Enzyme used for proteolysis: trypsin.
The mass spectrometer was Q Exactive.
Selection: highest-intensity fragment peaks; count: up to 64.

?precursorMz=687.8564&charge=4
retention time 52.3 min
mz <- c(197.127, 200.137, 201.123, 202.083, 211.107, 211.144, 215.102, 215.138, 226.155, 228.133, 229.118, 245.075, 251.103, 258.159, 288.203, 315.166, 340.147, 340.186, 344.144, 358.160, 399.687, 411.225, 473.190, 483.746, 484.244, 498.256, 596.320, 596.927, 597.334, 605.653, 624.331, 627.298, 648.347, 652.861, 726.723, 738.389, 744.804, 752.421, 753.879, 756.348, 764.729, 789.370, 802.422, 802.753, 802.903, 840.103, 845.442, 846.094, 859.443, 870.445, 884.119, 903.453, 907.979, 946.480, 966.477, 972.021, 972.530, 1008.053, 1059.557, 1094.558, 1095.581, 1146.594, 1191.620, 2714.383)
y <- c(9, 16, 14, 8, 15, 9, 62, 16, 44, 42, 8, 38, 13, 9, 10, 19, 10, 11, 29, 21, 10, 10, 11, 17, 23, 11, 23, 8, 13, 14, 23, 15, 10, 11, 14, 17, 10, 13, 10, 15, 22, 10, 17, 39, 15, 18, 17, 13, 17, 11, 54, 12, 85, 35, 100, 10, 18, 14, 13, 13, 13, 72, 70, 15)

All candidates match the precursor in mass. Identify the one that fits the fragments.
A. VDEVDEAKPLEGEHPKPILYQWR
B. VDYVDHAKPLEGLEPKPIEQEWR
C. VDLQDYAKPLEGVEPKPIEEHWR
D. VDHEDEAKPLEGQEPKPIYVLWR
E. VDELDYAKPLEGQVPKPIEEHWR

E: VDELDYAKPLEGQVPKPIEEHWR. Totals of matched b and y ions: 4 for A, 2 for B, 13 for C, 3 for D and 21 for E.

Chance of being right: 99%
Assignments:
197.127	int. VP
200.137	int. AK
201.123	int. LD-CO
211.144	int. PL
215.102	b2
226.155	int. KP
228.133	int. QV
229.118	int. LD
245.075	int. DE
340.147	int. DEL-H2O
340.186	int. PLE
344.144	b3
358.160	int. DEL
473.190	int. DELD
483.746	y7++
498.256	y3
596.320	y9++
605.653	y15+++
624.331	int. PLEGQV
627.298	y4
648.347	y16+++
738.389	y12++
756.348	y5
764.729	y19+++
802.422	y20+++
802.753	y20+++ M+1
802.903	y13++
845.442	y21+++
859.443	y14++
907.979	y15++
966.477	y7
972.021	y16++
972.530	y16++ M+1
1094.558	y8
1146.594	y19++
1191.620	y9